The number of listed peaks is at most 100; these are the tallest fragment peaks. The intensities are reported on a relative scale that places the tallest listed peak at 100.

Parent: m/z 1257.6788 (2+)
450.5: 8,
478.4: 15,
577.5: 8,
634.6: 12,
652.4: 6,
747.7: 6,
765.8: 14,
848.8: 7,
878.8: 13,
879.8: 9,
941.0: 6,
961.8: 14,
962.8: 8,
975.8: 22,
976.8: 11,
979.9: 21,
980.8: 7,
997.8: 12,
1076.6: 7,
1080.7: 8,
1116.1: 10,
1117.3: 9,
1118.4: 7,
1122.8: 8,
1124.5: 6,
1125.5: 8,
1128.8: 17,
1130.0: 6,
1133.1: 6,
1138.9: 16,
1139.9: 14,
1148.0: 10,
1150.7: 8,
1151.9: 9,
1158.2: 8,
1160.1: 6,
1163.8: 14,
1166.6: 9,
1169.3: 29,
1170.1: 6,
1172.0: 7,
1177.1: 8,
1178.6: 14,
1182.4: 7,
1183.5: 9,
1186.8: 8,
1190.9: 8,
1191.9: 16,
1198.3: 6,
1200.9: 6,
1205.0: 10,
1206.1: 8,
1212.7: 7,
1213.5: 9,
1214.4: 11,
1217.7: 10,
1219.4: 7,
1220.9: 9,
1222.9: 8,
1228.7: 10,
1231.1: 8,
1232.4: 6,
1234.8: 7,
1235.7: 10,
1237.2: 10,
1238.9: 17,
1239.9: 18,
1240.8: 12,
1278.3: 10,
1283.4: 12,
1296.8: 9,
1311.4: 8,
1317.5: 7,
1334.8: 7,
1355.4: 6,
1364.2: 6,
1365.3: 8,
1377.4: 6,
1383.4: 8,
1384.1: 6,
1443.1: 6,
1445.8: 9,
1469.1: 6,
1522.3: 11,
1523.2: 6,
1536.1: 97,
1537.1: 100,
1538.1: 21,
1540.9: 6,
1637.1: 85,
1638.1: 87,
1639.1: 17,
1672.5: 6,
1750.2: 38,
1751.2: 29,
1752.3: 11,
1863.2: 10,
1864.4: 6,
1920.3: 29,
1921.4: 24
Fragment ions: y5 at 652.4; y8 at 975.8; y9 at 1138.9; y12 at 1536.1; y13 at 1637.1; y14 at 1750.2; y15 at 1863.2; y16 at 1920.3; b10 at 979.9; b10-H2O at 961.8; b7-H2O or y5-H2O at 634.6; b8 or y6 at 765.8; y7 or b9 at 878.8; b10-H2O iso1 at 962.8; y8 iso1 at 976.8; b10 iso1 at 980.8; y9 iso1 at 1139.9; y12 iso1 at 1537.1; y13 iso1 at 1638.1; y14 iso1 at 1751.2; y15 iso1 at 1864.4; y16 iso1 at 1921.4
Leading candidate: EPIGVVGLITPWNYPLLMSTWK (fair) / EPIGVVGLITPWNYPLLM(+15.99)ATWK (speculative)
Precursor neutral mass: 2513.343 Da

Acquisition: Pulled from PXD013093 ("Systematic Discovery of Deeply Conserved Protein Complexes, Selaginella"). Species of origin: Selaginella moellendorffii. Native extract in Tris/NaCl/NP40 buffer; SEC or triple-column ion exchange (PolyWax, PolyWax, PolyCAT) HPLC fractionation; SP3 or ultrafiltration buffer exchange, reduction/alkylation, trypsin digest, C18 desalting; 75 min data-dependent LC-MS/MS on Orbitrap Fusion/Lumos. Peptides were produced with trypsin as the protease. Mass spectrometer used: Orbitrap Fusion Lumos. Fragment tolerance: 0.5 m/z.